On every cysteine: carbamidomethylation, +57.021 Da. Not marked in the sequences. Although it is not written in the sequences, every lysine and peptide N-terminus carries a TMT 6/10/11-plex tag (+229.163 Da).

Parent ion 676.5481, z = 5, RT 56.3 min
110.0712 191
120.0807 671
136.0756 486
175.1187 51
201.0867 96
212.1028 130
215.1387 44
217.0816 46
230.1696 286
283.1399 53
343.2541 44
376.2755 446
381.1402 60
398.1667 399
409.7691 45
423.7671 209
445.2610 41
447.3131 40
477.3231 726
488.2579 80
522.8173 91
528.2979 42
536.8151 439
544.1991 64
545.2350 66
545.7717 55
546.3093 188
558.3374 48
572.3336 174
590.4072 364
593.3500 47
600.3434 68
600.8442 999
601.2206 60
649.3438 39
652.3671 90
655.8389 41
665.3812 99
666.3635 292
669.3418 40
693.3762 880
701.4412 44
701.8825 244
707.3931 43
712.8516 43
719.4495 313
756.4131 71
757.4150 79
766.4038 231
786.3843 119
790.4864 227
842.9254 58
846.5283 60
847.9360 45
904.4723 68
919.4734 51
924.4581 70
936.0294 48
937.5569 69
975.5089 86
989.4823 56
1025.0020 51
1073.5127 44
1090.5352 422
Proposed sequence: KMGAPEAGMAEYLFDKHTLGHGDES
P(correct): 99%
Modifications: only the fixed ones; Chemical formula: C140[13C]12H235N34[15N]3O45S2; Intensity explained: 56%; Cleavages seen: 12 of 24; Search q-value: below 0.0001; Protein match: Ferritin heavy chain (Fth1, P09528); Position in protein: 158-182; Taxon: Mus musculus; Measured neutral mass: 3377.704 Da
Peaks accounted for:
imm. H: 110.0712
imm. F: 120.0807
imm. Y: 136.0756
int(EA): 201.0867
int(TL): 215.1387
y2-H2O: 217.0816
tag ion: 230.1696
b4++: 423.7671
b6-NH3++: 528.2979
b6++: 536.8151
y5: 544.1991
b7++: 572.3336
b8++: 600.8442
y6: 601.2206
b9++: 666.3635
b10-NH3++: 693.3762
b2-NH3: 701.4412
b10++: 701.8825
y11++: 712.8516
int(FDKH): 757.4150
b11++: 766.4038
y12++: 786.3843
y13++: 842.9254
b4: 846.5283
b12++: 847.9360
b13++: 904.4723
y14++: 924.4581

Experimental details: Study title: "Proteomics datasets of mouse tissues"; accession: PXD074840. The biological material was derived from Mus musculus. Protein digestion was performed with trypsin. Setup: Orbitrap Exploris 240, HCD.